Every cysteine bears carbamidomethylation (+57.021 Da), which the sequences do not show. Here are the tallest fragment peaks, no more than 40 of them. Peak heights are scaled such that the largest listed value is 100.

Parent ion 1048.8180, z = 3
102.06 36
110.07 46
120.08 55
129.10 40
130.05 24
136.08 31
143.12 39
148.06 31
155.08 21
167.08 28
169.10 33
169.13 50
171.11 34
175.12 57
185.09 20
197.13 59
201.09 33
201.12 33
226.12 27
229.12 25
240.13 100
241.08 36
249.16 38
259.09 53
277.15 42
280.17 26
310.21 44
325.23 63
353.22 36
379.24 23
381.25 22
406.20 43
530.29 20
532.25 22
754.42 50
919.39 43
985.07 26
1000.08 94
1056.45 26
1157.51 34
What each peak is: 175.12 y1, 532.25 y5, 919.39 y9, 1056.45 y10, 1157.51 y23++, 171.11 b2, 240.13 b3-H3PO4, 353.22 b4-H3PO4, 143.12 a2, 226.12 int APG, 310.21 int LPV, 381.25 int PVLA, 102.06 imm E, 110.07 imm H, 120.08 imm F
First choice: AVS[Phospho]LPVLAPGFENGGTSPNSLHGSNEGNGER [0.50] or AVSLPVLAPGFENGGTS[Phospho]PNSLHGSNEGNGER [0.25] or AVSLPVLAPGFENGGTSPNS[Phospho]LHGSNEGNGER [0.10] or another sequence or form [0.15]
Taxon: Neurospora crassa

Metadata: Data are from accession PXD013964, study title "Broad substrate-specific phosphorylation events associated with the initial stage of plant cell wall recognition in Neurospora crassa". Biological source: Neurospora crassa. Mycelia lysed, reduced, alkylated, trypsin digested, C18 desalted; 200 µg peptides enriched for phosphopeptides by Fe3+-NTA IMAC; label-free LC-MS/MS on Q Exactive (HF) for global and phospho-proteome. Sample conditions: strain: FGSC 2489; genotype: wild type; medium: Vogel's salts, pre-grown on 2% sucrose; treatment: D-xylose; dose: 2 mM; time: 2 minute; extract: IMAC phosphopeptide enrichment. Proteins were cut into peptides with trypsin.